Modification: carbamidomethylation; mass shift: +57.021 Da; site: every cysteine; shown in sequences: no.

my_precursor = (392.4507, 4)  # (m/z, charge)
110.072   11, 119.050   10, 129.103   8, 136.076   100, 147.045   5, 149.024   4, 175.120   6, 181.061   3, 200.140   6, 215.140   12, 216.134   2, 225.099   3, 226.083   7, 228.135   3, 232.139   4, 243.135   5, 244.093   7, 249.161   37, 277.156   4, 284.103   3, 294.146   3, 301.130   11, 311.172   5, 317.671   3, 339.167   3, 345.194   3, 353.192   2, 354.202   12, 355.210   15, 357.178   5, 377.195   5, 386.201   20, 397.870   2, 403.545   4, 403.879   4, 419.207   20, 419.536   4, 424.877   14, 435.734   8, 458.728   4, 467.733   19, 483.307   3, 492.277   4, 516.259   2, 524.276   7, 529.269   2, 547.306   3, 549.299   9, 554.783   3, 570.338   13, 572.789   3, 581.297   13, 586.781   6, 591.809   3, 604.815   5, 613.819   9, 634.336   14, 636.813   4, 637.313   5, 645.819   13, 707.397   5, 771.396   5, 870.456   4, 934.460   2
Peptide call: YIENIYHSKPM[Oxidation]R
Confidence: 0.99
Runners-up: none found
Modified residues: oxidation on M11 | Formula: C70H107N19O20S | Precursor mass error: +4.9 ppm | Matched intensity: 82% | Precursor neutral mass: 1565.774 Da | Order not fixed by the main ion series: Y1-I2, P10-M11
Assigned peaks: 110.072 is imm H, 136.076 is imm Y, 175.120 is y1+, 200.140 is internal-NI-CO, 215.140 is internal-IE-CO, 216.134 is internal-SK, 225.099 is internal-HS, 226.083 is internal-EN-H2O, 228.135 is internal-NI, 243.135 is internal-IE, 244.093 is internal-EN, 249.161 is a2+, 277.156 is b2+, 301.130 is internal-YH, 317.671 is y5++, 339.167 is internal-IEN-H2O, 353.192 is internal-HSK, 354.202 is y6-CH4SO++, 355.210 is y3-CH4SO+, 357.178 is internal-IEN, 377.195 is y6-H2O++, 386.201 is y6++, 419.207 is y3+, 435.734 is y7-CH4SO++, 458.728 is y7-H2O++, 467.733 is y7++, 483.307 is y4-CH4SO+, 492.277 is y8-CH4SO++, 516.259 is internal-YHSK, 524.276 is y8++, 547.306 is y4+, 549.299 is y9-CH4SO++, 570.338 is y5-CH4SO+, 572.789 is y9-NH3++, 581.297 is y9++, 613.819 is y10-CH4SO++, 634.336 is y5+, 636.813 is y10-H2O++, 637.313 is y10-H2O++ M+1, 645.819 is y10++, 707.397 is y6-CH4SO+, 771.396 is y6+, 870.456 is y7-CH4SO+, 934.460 is y7+

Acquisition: Sample species: Homo sapiens. The proteins were cleaved with trypsin. Ions fragmented via HCD.